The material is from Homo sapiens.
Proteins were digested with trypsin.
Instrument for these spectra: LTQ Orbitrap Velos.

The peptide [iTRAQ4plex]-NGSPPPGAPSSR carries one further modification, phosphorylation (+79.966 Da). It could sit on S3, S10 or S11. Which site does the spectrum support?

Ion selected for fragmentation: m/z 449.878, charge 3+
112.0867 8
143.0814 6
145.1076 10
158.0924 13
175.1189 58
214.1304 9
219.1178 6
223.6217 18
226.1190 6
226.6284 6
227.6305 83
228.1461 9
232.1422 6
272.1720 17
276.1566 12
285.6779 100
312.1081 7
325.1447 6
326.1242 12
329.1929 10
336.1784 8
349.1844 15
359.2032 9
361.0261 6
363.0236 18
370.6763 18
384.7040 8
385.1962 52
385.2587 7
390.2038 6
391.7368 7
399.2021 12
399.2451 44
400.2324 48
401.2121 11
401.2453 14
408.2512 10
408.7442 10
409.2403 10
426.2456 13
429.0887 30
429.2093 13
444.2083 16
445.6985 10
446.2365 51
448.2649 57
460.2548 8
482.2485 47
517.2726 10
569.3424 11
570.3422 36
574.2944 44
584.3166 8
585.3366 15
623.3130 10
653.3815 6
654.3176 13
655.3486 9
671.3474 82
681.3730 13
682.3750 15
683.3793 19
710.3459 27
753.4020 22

The peptide is [iTRAQ4plex]-NGS[Phospho]PPPGAPSSR, with the modification on S3. There is a fit between y4 at 446.2365, y6 at 574.2944 and y7 at 671.3474 and S3, and none between y4 at 446.2365, y6 at 574.2944 and y7 at 671.3474 and S10. For y4 at 446.2365, y6 at 574.2944 and y7 at 671.3474, S3 gives a match and placement on S11 gives none.

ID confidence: high, 99%
Interpreted peaks: y7 at 671.3474, y1 at 175.1189, b3-H3PO4 at 385.1962, y4 at 446.2365, b4-H3PO4 at 482.2485, y6 at 574.2944, y4++ at 223.6217, y3 at 349.1844, y1-NH3 at 158.0924, y4-NH3 at 429.2093, y7-NH3 at 654.3176, whole tag at 145.1076, y5 at 517.2726, imm(R-NH3) at 112.0867, y7++ at 336.1784, y8++ at 384.7040, internal-PGA at 226.1190